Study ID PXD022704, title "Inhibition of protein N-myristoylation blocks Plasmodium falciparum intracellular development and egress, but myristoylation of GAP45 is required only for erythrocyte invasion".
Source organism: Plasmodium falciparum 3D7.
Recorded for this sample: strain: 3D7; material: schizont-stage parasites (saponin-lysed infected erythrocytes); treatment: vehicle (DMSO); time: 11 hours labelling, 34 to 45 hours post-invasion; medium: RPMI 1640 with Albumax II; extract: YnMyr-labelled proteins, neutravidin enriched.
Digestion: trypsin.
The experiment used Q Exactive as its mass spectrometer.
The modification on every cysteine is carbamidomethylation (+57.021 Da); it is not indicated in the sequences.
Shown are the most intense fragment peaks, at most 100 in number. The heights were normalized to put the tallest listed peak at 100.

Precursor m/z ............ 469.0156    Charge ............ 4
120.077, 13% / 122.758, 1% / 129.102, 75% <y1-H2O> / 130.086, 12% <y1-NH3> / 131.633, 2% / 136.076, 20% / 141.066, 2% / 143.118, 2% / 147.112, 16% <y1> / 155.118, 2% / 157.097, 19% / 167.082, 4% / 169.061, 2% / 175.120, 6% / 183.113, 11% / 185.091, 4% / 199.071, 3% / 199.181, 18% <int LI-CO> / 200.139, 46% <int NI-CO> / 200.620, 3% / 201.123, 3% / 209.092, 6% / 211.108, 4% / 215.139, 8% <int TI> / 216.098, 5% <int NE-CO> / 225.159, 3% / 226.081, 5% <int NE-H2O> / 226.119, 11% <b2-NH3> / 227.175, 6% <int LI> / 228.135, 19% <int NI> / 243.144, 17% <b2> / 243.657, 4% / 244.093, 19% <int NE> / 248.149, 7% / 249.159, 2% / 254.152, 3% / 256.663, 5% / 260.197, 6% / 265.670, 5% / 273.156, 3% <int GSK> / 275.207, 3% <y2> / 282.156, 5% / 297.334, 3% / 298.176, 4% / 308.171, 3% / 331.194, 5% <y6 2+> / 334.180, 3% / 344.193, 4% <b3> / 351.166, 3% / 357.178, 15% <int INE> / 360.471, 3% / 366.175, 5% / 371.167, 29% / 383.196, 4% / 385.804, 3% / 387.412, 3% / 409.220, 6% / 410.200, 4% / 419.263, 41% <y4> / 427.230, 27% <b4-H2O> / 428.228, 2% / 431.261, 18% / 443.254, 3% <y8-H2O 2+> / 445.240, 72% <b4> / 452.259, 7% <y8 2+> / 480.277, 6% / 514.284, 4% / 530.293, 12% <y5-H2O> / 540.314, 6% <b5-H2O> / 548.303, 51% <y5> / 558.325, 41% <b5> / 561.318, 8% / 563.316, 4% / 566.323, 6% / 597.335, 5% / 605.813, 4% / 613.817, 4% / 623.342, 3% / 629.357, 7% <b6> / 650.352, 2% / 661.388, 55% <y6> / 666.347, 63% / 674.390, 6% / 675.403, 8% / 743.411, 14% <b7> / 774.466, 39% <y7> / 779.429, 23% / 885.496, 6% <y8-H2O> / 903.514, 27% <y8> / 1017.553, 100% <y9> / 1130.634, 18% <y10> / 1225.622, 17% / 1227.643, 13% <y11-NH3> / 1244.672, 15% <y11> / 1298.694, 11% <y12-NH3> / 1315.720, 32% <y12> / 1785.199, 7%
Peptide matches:
  NKTTIANINELIEGSKK - very high
Mods: none; Calculated monoisotopic mass: 1872.0316 Da; From protein: Merozoite surface protein 1 (MSP1, Q8I0U8); Protein's organism: Plasmodium falciparum; Neutral mass: 1872.033 Da; Order not fixed by the main ion series: N1-K2, G14-S15